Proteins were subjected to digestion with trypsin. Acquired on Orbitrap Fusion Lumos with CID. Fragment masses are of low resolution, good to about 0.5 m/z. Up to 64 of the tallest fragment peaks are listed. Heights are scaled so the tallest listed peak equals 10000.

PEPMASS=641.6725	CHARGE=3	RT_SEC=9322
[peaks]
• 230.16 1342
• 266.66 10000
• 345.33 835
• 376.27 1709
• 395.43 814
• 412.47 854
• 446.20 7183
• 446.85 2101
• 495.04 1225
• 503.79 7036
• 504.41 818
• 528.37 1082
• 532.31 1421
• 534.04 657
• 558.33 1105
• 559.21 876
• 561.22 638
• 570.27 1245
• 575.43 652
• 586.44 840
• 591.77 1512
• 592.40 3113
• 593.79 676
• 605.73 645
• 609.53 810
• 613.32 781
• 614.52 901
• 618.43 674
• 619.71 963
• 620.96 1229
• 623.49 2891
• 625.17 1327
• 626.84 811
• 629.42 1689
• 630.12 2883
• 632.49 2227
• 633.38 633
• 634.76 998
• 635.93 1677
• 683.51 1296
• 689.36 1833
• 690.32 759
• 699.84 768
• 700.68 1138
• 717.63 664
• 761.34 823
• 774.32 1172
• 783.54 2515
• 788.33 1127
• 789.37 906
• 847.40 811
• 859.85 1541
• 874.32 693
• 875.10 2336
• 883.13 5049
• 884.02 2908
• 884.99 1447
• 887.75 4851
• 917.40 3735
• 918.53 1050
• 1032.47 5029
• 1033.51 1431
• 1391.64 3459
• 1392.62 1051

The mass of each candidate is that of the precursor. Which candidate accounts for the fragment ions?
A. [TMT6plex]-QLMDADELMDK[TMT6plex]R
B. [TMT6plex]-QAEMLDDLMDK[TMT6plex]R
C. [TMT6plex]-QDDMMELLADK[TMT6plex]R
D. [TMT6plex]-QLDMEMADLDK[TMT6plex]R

B, which is [TMT6plex]-QAEMLDDLMDK[TMT6plex]R. Matching the b and y ions to the spectrum gives 9 for A, 13 for B, 5 for C and 7 for D.

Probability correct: 99%
Peak assignments:
m/z 266.66: y2^2+
m/z 345.33: b4^2+
m/z 412.47: y8^3+
m/z 446.20: y5^2+
m/z 503.79: y6^2+
m/z 532.31: y2
m/z 558.33: b3
m/z 561.22: y7^2+
m/z 629.42: y3-H2O
m/z 635.93: precursor-H2O^3+
m/z 683.51: y9^2+
m/z 689.36: b4
m/z 690.32: b4 isotope
m/z 783.54: y11^2+
m/z 875.10: b11^2+
m/z 917.40: b6
m/z 918.53: b6 isotope
m/z 1032.47: b7
m/z 1033.51: b7 isotope
m/z 1391.64: b10
m/z 1392.62: b10 isotope